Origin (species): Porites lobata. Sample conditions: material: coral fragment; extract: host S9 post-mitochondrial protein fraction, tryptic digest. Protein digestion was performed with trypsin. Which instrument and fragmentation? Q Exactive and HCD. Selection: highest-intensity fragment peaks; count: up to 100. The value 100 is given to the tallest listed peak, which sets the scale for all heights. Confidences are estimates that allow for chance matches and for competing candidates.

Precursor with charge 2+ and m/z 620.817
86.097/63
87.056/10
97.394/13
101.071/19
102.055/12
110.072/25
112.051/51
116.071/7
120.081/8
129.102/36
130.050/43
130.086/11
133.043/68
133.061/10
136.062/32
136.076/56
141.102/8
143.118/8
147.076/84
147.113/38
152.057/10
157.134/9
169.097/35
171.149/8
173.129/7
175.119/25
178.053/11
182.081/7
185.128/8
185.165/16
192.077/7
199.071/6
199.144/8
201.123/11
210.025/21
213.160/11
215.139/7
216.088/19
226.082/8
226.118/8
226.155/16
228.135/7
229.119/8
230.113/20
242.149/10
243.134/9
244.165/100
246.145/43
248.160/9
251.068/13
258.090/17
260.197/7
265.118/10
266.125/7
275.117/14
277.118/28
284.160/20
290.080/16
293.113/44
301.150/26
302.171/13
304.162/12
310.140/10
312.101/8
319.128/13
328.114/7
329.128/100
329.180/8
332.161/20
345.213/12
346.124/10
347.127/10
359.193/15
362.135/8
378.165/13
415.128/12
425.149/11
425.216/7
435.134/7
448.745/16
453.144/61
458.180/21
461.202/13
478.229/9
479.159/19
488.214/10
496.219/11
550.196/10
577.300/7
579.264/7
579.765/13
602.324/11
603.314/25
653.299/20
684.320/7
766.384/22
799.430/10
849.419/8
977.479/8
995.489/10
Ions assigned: immonium L/I (86.097); immonium N (87.056); immonium Q (101.071); immonium H (110.072); y1-17 (130.050); y1 (147.076); y2-18 (228.135); y2-17 (229.119); y2 (246.145); b8-18(2+) (425.216); b6 (653.299); b7 (766.384); b8-18 (849.419); b9-18 (977.479); b9 (995.489)
Assignment: TTHQNAITQVQ, 65%; else something else, 35%
Neutral mass: 1239.619 Da